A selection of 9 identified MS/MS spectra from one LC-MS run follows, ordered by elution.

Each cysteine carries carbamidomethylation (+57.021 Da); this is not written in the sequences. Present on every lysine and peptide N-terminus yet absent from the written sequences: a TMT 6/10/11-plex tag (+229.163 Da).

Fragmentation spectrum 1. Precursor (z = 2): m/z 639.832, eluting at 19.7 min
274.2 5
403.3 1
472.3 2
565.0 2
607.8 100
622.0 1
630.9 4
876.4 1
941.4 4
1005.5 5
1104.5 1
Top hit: IEQM[Oxidation]EEVR
Conf.: high, 90%
Modifications: oxidation on M4; Elemental formula: C50[13C]4H92N13[15N]O19S; Bonds covered: 4 of 7; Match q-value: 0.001; Source protein: Nischarin (NISCH, Q9Y2I1); Position in protein: 389-396
Annotation:
274.2 5 y2+
403.3 1 y3+
472.3 2 b2+
565.0 2 ?
607.8 100 ?
622.0 1 ?
630.9 4 precursor-H2O++
876.4 1 b5+
941.4 4 ?
1005.5 5 b6+
1104.5 1 b7+

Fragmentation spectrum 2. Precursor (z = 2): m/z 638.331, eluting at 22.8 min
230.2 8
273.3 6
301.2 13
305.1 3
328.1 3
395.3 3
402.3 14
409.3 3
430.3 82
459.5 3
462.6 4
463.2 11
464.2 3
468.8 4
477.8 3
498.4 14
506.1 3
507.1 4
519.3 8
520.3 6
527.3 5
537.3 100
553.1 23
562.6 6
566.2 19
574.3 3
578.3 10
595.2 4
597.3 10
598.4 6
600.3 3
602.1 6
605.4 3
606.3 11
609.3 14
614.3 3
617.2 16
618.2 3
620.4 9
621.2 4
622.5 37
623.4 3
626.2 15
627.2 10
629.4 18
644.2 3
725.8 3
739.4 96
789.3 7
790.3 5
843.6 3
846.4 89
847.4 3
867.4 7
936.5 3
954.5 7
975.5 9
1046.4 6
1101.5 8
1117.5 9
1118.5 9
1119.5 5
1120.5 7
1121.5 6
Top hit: AEPPDQSFR
Conf.: very high, 99%
Modifications: only the fixed ones; Elemental formula: C53[13C]4H87N14[15N]O18; Bonds covered: 7 of 8; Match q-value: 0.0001; Source protein: Pleckstrin homology domain-containing family M member 2 (PLEKHM2, Q8IWE5); Position in protein: 430-438
Annotation:
230.2 8 ?
273.3 6 a1+
301.2 13 b1+
305.1 3 y2-NH3+
328.1 3 ?
395.3 3 ?
402.3 14 a2+
409.3 3 y3+
430.3 82 b2+
459.5 3 ?
462.6 4 ?
463.2 11 ?
464.2 3 ?
468.8 4 ?
477.8 3 ?
498.4 14 ?
506.1 3 ?
507.1 4 ?
519.3 8 y4-H2O+
520.3 6 ?
527.3 5 b3+
537.3 100 y4+
553.1 23 ?
562.6 6 ?
566.2 19 ?
574.3 3 ?
578.3 10 ?
595.2 4 ?
597.3 10 ?
598.4 6 ?
600.3 3 ?
602.1 6 ?
605.4 3 ?
606.3 11 b4-H2O+
609.3 14 ?
614.3 3 ?
617.2 16 ?
618.2 3 ?
620.4 9 ?
621.2 4 ?
622.5 37 ?
623.4 3 ?
626.2 15 ?
627.2 10 ?
629.4 18 precursor-H2O++
644.2 3 ?
725.8 3 ?
739.4 96 b5+
789.3 7 ?
790.3 5 ?
843.6 3 ?
846.4 89 y7+
847.4 3 y7+ iso1
867.4 7 b6+
936.5 3 b7-H2O+
954.5 7 b7+
975.5 9 y8+
1046.4 6 ?
1101.5 8 b8+
1117.5 9 ?
1118.5 9 ?
1119.5 5 ?
1120.5 7 ?
1121.5 6 ?

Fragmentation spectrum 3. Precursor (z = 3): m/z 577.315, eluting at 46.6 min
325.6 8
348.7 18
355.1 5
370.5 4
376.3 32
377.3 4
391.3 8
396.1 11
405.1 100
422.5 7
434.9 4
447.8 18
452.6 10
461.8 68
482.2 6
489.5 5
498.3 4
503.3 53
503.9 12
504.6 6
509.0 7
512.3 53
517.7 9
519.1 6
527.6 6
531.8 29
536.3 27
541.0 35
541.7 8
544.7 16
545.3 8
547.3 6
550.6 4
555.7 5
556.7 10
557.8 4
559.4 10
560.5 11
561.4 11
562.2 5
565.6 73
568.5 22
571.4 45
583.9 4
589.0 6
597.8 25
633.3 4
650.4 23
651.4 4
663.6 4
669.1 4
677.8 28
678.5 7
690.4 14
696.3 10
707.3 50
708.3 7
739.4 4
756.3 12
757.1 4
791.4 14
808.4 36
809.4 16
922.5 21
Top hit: DHVDLLTGNCK
Conf.: very high, 99%
Modifications: only the fixed ones; Elemental formula: C68[13C]8H126N18[15N]2O23S; Bonds covered: 7 of 10; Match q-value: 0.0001; Source protein: Zinc finger and BTB domain-containing protein 39 (ZBTB39, O15060); Position in protein: 365-375
Annotation:
325.6 8 y3++
348.7 18 b4++
355.1 5 ?
370.5 4 ?
376.3 32 y1+
377.3 4 y1+ iso1
391.3 8 ?
396.1 11 ?
405.1 100 b5++ or y5++
422.5 7 ?
434.9 4 ?
447.8 18 ?
452.6 10 ?
461.8 68 b6++ or y6++
482.2 6 b2+
489.5 5 ?
498.3 4 ?
503.3 53 b7-H2O++
503.9 12 ?
504.6 6 ?
509.0 7 ?
512.3 53 b7++
517.7 9 y7++
519.1 6 ?
527.6 6 ?
531.8 29 b8-H2O++
536.3 27 y2+
541.0 35 b8++
541.7 8 ?
544.7 16 ?
545.3 8 ?
547.3 6 ?
550.6 4 ?
555.7 5 ?
556.7 10 ?
557.8 4 ?
559.4 10 ?
560.5 11 ?
561.4 11 ?
562.2 5 ?
565.6 73 ?
568.5 22 ?
571.4 45 precursor-H2O+++
583.9 4 ?
589.0 6 ?
597.8 25 b9++
633.3 4 y3-NH3+
650.4 23 y3+
651.4 4 y3+ iso1
663.6 4 ?
669.1 4 ?
677.8 28 b10++
678.5 7 ?
690.4 14 y4-NH3+
696.3 10 b4+
707.3 50 y4+
708.3 7 y4+ iso1
739.4 4 ?
756.3 12 ?
757.1 4 ?
791.4 14 b5-H2O+ or y5-NH3+
808.4 36 y5+
809.4 16 ?
922.5 21 b6+

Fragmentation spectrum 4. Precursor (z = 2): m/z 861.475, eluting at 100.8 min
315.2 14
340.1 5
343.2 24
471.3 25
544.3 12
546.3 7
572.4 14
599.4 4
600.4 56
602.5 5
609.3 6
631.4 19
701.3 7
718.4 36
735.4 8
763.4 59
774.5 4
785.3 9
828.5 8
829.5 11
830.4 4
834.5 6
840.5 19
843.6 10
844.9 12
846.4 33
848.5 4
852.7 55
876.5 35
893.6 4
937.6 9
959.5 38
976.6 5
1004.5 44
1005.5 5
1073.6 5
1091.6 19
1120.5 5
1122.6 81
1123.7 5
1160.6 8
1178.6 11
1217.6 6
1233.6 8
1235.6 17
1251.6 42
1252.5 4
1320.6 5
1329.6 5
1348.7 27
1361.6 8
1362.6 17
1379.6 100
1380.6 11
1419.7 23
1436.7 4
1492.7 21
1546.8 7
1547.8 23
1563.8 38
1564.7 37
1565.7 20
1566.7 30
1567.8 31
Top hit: IQEYLQSSGLAQR
Conf.: very high, 99%
Modifications: only the fixed ones; Elemental formula: C72[13C]4H125N20[15N]O24; Bonds covered: 12 of 12; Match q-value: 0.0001; Source protein: Huntingtin (HTT, P42858); Position in protein: 2039-2051
Annotation:
315.2 14 a1+
340.1 5 ?
343.2 24 b1+
471.3 25 b2+
544.3 12 y5+
546.3 7 ?
572.4 14 a3+
599.4 4 ?
600.4 56 b3+
602.5 5 ?
609.3 6 ?
631.4 19 y6+
701.3 7 y7-NH3+
718.4 36 y7+
735.4 8 a4+
763.4 59 b4+
774.5 4 ?
785.3 9 ?
828.5 8 y8-H2O+
829.5 11 ?
830.4 4 ?
834.5 6 ?
840.5 19 ?
843.6 10 ?
844.9 12 ?
846.4 33 y8+
848.5 4 a5+
852.7 55 precursor-H2O++
876.5 35 b5+
893.6 4 ?
937.6 9 ?
959.5 38 y9+
976.6 5 a6+
1004.5 44 b6+
1005.5 5 b6+ iso1
1073.6 5 b7-H2O+
1091.6 19 b7+
1120.5 5 ?
1122.6 81 y10+
1123.7 5 y10+ iso1
1160.6 8 b8-H2O+
1178.6 11 b8+
1217.6 6 b9-H2O+
1233.6 8 y11-H2O+
1235.6 17 b9+
1251.6 42 y11+
1252.5 4 y11+ iso1
1320.6 5 a10+
1329.6 5 ?
1348.7 27 b10+
1361.6 8 y12-H2O+
1362.6 17 y12-NH3+
1379.6 100 y12+
1380.6 11 y12+ iso1
1419.7 23 b11+
1436.7 4 ?
1492.7 21 ?
1546.8 7 ?
1547.8 23 b12+
1563.8 38 ?
1564.7 37 ?
1565.7 20 ?
1566.7 30 ?
1567.8 31 ?

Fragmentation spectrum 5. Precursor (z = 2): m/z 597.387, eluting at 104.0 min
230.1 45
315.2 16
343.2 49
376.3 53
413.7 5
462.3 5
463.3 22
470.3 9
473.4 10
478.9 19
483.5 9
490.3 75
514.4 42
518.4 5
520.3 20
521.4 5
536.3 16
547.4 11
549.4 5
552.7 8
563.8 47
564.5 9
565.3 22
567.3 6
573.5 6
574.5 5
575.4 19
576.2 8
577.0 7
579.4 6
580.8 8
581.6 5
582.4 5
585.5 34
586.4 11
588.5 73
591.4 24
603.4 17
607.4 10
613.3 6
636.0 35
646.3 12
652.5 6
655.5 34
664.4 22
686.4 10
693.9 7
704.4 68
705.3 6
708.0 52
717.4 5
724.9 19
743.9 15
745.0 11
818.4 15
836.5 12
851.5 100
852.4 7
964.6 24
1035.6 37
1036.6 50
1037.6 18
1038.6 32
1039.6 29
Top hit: IFIAGSK
Conf.: very high, 98%
Modifications: only the fixed ones; Elemental formula: C51[13C]8H98N10[15N]2O13; Bonds covered: 6 of 6; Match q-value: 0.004; Source protein: Mitogen-activated protein kinase kinase kinase 14 (MAP3K14, Q99558); Position in protein: 100-106
Annotation:
230.1 45 ?
315.2 16 a1+
343.2 49 b1+
376.3 53 y1+
413.7 5 ?
462.3 5 a2+
463.3 22 y2+
470.3 9 ?
473.4 10 ?
478.9 19 ?
483.5 9 ?
490.3 75 b2+
514.4 42 ?
518.4 5 ?
520.3 20 y3+
521.4 5 y3+ iso1
536.3 16 ?
547.4 11 ?
549.4 5 ?
552.7 8 ?
563.8 47 ?
564.5 9 ?
565.3 22 ?
567.3 6 ?
573.5 6 ?
574.5 5 ?
575.4 19 a3+
576.2 8 ?
577.0 7 ?
579.4 6 ?
580.8 8 ?
581.6 5 ?
582.4 5 ?
585.5 34 b3-H2O+
586.4 11 b3-H2O+ iso1
588.5 73 precursor-H2O++
591.4 24 y4+
603.4 17 b3+
607.4 10 ?
613.3 6 ?
636.0 35 ?
646.3 12 ?
652.5 6 ?
655.5 34 ?
664.4 22 ?
686.4 10 y5-H2O+
693.9 7 ?
704.4 68 y5+
705.3 6 y5+ iso1
708.0 52 ?
717.4 5 ?
724.9 19 ?
743.9 15 ?
745.0 11 ?
818.4 15 b6+
836.5 12 ?
851.5 100 y6+
852.4 7 y6+ iso1
964.6 24 ?
1035.6 37 ?
1036.6 50 ?
1037.6 18 ?
1038.6 32 ?
1039.6 29 ?

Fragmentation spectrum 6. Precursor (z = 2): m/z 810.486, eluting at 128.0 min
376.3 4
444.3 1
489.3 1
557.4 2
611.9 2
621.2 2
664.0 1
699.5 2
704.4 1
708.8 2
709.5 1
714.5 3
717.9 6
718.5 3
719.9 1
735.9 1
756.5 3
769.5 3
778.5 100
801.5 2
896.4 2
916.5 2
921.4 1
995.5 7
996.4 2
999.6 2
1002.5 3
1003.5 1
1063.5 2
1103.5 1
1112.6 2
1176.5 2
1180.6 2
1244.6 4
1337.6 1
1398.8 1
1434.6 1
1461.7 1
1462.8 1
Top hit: TILM[Oxidation]CGPLIK
Conf.: high, 90%
Modifications: oxidation on M4; Elemental formula: C67[13C]8H132N14[15N]2O18S2; Bonds covered: 7 of 9; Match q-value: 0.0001; Source protein: Proline-, glutamic acid- and leucine-rich protein 1 (PELP1, Q8IZL8); Position in protein: 532-541
Annotation:
376.3 4 y1+
444.3 1 b2+
489.3 1 y2+
557.4 2 b3+
611.9 2 ?
621.2 2 ?
664.0 1 ?
699.5 2 y4+
704.4 1 ?
708.8 2 ?
709.5 1 ?
714.5 3 ?
717.9 6 ?
718.5 3 ?
719.9 1 ?
735.9 1 ?
756.5 3 y5+
769.5 3 ?
778.5 100 ?
801.5 2 precursor-H2O++
896.4 2 ?
916.5 2 y6+
921.4 1 ?
995.5 7 ?
996.4 2 ?
999.6 2 ?
1002.5 3 ?
1003.5 1 ?
1063.5 2 ?
1103.5 1 ?
1112.6 2 ?
1176.5 2 ?
1180.6 2 ?
1244.6 4 b9+
1337.6 1 ?
1398.8 1 ?
1434.6 1 ?
1461.7 1 ?
1462.8 1 ?

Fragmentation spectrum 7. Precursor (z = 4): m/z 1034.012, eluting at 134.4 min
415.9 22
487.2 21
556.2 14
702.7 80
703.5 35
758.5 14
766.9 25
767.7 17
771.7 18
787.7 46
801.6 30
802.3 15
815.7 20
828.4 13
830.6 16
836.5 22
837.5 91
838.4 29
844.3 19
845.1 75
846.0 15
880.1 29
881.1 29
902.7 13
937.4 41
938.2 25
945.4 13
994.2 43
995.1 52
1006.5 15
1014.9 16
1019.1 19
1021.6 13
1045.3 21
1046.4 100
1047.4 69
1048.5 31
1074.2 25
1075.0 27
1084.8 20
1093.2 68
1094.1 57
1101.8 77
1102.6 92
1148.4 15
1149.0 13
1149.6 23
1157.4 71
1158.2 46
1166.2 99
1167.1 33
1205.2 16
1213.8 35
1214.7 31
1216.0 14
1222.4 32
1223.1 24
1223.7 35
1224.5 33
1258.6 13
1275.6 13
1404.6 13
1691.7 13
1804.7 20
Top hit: LADDADDTPMEESALQNTNNANGIWEEEPKK
Conf.: high, 90%
Modifications: only the fixed ones; Elemental formula: C167[13C]12H281N42[15N]3O64S; Bonds covered: 10 of 30; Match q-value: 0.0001; Source protein: DNA-directed RNA polymerase I subunit RPA43 (POLR1F, Q3B726); Position in protein: 247-277
Annotation:
415.9 22 y3++ or b6++
487.2 21 ?
556.2 14 ?
702.7 80 y7++ or b11++
703.5 35 ?
758.5 14 ?
766.9 25 b12++
767.7 17 ?
771.7 18 ?
787.7 46 y9++
801.6 30 ?
802.3 15 a6+
815.7 20 ?
828.4 13 ?
830.6 16 y3+ or b6+
836.5 22 ?
837.5 91 ?
838.4 29 ?
844.3 19 ?
845.1 75 ?
846.0 15 ?
880.1 29 y11++
881.1 29 ?
902.7 13 b15++
937.4 41 ?
938.2 25 ?
945.4 13 b7+
994.2 43 y13++
995.1 52 ?
1006.5 15 ?
1014.9 16 ?
1019.1 19 ?
1021.6 13 ?
1045.3 21 ?
1046.4 100 b8+
1047.4 69 b8+ iso1
1048.5 31 ?
1074.2 25 b18++
1075.0 27 ?
1084.8 20 ?
1093.2 68 ?
1094.1 57 ?
1101.8 77 y15++
1102.6 92 ?
1148.4 15 ?
1149.0 13 ?
1149.6 23 ?
1157.4 71 ?
1158.2 46 ?
1166.2 99 ?
1167.1 33 ?
1205.2 16 ?
1213.8 35 ?
1214.7 31 ?
1216.0 14 ?
1222.4 32 y17++
1223.1 24 ?
1223.7 35 b21++
1224.5 33 ?
1258.6 13 ?
1275.6 13 ?
1404.6 13 ?
1691.7 13 b29-H2O++
1804.7 20 ?

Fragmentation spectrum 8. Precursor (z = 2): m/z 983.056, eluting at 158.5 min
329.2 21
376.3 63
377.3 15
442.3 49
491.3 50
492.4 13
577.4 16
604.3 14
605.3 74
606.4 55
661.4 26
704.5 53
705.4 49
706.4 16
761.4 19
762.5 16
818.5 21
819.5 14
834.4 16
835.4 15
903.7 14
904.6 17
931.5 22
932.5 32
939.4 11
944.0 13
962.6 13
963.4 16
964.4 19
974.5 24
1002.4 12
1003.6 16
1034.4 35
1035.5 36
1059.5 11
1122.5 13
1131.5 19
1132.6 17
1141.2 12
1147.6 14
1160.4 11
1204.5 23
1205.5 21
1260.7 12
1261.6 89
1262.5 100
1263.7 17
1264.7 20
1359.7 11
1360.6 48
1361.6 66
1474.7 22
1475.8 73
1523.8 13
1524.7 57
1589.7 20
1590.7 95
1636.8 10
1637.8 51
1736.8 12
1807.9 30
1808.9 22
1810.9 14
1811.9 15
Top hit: VLYVGGLAEEVDDK
Conf.: very high, 99%
Modifications: only the fixed ones; Elemental formula: C83[13C]8H147N17[15N]2O28; Bonds covered: 13 of 13; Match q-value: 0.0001; Source protein: Peptidyl-prolyl cis-trans isomerase E (PPIE, Q9UNP9); Position in protein: 7-20
Annotation:
329.2 21 b1+
376.3 63 y1+
377.3 15 y1+ iso1
442.3 49 b2+
491.3 50 y2+
492.4 13 y2+ iso1
577.4 16 a3+
604.3 14 ?
605.3 74 b3+
606.4 55 ?
661.4 26 ?
704.5 53 b4+
705.4 49 y4+
706.4 16 y4+ iso1
761.4 19 b5+
762.5 16 ?
818.5 21 b6+
819.5 14 b6+ iso1
834.4 16 y5+
835.4 15 ?
903.7 14 ?
904.6 17 ?
931.5 22 b7+
932.5 32 ?
939.4 11 ?
944.0 13 ?
962.6 13 ?
963.4 16 y6+
964.4 19 ?
974.5 24 ?
1002.4 12 b8+
1003.6 16 ?
1034.4 35 y7+
1035.5 36 ?
1059.5 11 ?
1122.5 13 ?
1131.5 19 b9+
1132.6 17 b9+ iso1
1141.2 12 ?
1147.6 14 y8+
1160.4 11 ?
1204.5 23 y9+
1205.5 21 y9+ iso1
1260.7 12 b10+
1261.6 89 y10+
1262.5 100 ?
1263.7 17 ?
1264.7 20 ?
1359.7 11 b11+
1360.6 48 y11+
1361.6 66 ?
1474.7 22 b12+
1475.8 73 ?
1523.8 13 y12+
1524.7 57 ?
1589.7 20 b13+
1590.7 95 ?
1636.8 10 y13+
1637.8 51 ?
1736.8 12 ?
1807.9 30 ?
1808.9 22 ?
1810.9 14 ?
1811.9 15 ?

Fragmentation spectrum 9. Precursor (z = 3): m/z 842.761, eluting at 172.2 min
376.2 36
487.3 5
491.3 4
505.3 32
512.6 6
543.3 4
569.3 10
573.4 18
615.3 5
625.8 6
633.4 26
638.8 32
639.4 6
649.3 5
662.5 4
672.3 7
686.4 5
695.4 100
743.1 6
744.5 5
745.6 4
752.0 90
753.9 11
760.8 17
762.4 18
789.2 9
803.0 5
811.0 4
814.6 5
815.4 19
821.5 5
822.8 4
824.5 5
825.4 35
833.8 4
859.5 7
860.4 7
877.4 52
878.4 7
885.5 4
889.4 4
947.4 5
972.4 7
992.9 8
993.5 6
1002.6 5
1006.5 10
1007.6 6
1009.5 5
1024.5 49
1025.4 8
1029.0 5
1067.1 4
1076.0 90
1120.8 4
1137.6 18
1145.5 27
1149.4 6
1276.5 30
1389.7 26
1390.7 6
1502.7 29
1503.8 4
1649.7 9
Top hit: TVLENEDDMLLFDEQEK
Conf.: very high, 99%
Modifications: only the fixed ones; Elemental formula: C104[13C]8H178N22[15N]2O39S; Bonds covered: 11 of 16; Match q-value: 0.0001; Source protein: Fanconi-associated nuclease 1 (FAN1, Q9Y2M0); Position in protein: 385-401
Annotation:
376.2 36 y1+
487.3 5 y2-H2O+
491.3 4 ?
505.3 32 y2+
512.6 6 ?
543.3 4 b3+
569.3 10 y7++
573.4 18 b8++
615.3 5 y3-H2O+
625.8 6 y8++
633.4 26 y3+
638.8 32 b9++
639.4 6 ?
649.3 5 ?
662.5 4 ?
672.3 7 b4+
686.4 5 b10-H2O++
695.4 100 b10++
743.1 6 ?
744.5 5 y4-H2O+
745.6 4 ?
752.0 90 b11++
753.9 11 ?
760.8 17 ?
762.4 18 y4+
789.2 9 ?
803.0 5 ?
811.0 4 ?
814.6 5 ?
815.4 19 ?
821.5 5 ?
822.8 4 ?
824.5 5 ?
825.4 35 b12++
833.8 4 ?
859.5 7 y5-H2O+
860.4 7 y5-NH3+
877.4 52 y5+
878.4 7 y5+ iso1
885.5 4 ?
889.4 4 ?
947.4 5 b14++
972.4 7 ?
992.9 8 y14++
993.5 6 ?
1002.6 5 ?
1006.5 10 y6-H2O+
1007.6 6 y6-H2O+ iso1
1009.5 5 ?
1024.5 49 y6+
1025.4 8 y6+ iso1
1029.0 5 ?
1067.1 4 b16-H2O++
1076.0 90 b16++
1120.8 4 ?
1137.6 18 y7+
1145.5 27 b8+
1149.4 6 ?
1276.5 30 b9+
1389.7 26 b10+
1390.7 6 b10+ iso1
1502.7 29 b11+
1503.8 4 b11+ iso1
1649.7 9 b12+

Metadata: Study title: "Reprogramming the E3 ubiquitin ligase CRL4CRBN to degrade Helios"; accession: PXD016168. The biological source of the sample is Homo sapiens. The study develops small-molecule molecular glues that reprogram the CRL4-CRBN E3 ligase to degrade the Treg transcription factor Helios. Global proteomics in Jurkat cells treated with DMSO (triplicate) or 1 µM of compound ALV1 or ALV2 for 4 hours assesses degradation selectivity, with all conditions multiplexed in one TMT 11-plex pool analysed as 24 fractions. The sample: run type: fraction series; strain: Jurkat; material: cells; health: T-cell acute lymphoblastic leukemia cell line; time: 4 hours; tmt channels: vehicle (DMSO) x3, ALV1 1 µM, ALV2 1 µM; fraction: 6. Enzymatic digestion was performed using trypsin. Instrument: Orbitrap Fusion Lumos (fragmentation by CID). Fragment masses are of low resolution, good to about 0.5 m/z.